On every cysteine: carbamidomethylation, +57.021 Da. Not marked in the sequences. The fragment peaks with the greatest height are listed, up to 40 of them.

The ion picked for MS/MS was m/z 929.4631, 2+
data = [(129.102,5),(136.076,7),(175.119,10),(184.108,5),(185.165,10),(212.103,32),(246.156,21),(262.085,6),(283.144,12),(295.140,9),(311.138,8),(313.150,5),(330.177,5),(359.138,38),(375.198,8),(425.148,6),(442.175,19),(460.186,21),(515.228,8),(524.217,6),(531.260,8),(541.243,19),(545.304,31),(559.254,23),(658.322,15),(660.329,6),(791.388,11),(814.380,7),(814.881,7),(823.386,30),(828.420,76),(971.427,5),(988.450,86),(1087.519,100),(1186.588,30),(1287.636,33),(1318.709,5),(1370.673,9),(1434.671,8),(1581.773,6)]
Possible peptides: {"VIPNM[+15.9949]TVVCPADAVEAR": "99%"}
Modified residues: oxidation on M5
Formula: C78H132N22O26S2
Calculated monoisotopic mass: 1856.9125 Da
Precursor mass error: -0.4 ppm
Matched intensity: 84%
Bonds covered: 12 of 16
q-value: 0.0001
Protein: Transketolase central region (Cthe_2705, A3DIX5)
Position in protein: 129-145
Neutral mass: 1856.912 Da
Order not fixed by the main ion series: V1-I2, P3-N4, P10-A11, A13-V14
Marked peaks: [(175.119, "y1+"), (246.156, "y2+"), (375.198, "y3+"), (545.304, "y5+"), (660.329, "y6+"), (828.420, "y8+"), (988.450, "y9+"), (1087.519, "y10+"), (1186.588, "y11+"), (1287.636, "y12+"), (1434.671, "y13+"), (823.386, "y15++"), (971.427, "y9-NH3+"), (1370.673, "y13-CH4SO+"), (1581.773, "y15-CH4SO+"), (791.388, "y15-CH4SO++"), (814.380, "y15-H2O++"), (185.165, "a2+"), (184.108, "int(PN-CO)"), (212.103, "int(PN)"), (262.085, "int(NM[+15.9949])"), (359.138, "int(PNM[+15.9949])"), (460.186, "int(PNM[+15.9949]T)"), (559.254, "int(PNM[+15.9949]TV)"), (658.322, "int(PNM[+15.9949]TVV)"), (814.881, "y15-H2O++ iso1")]

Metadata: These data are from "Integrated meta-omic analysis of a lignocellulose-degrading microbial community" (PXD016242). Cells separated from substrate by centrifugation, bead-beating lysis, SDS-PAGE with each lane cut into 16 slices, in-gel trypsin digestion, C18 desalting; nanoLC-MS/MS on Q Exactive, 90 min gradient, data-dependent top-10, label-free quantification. Sample conditions: organism: SEM1b microbial consortium (Ruminiclostridium thermocellum, Coprothermobacter proteolyticus, Methanothermobacter thermautotrophicus and others); material: cells from culture; medium: spruce cellulose medium; time: 13 h. The digestion used trypsin. Fragmentation: HCD; instrument: Q Exactive.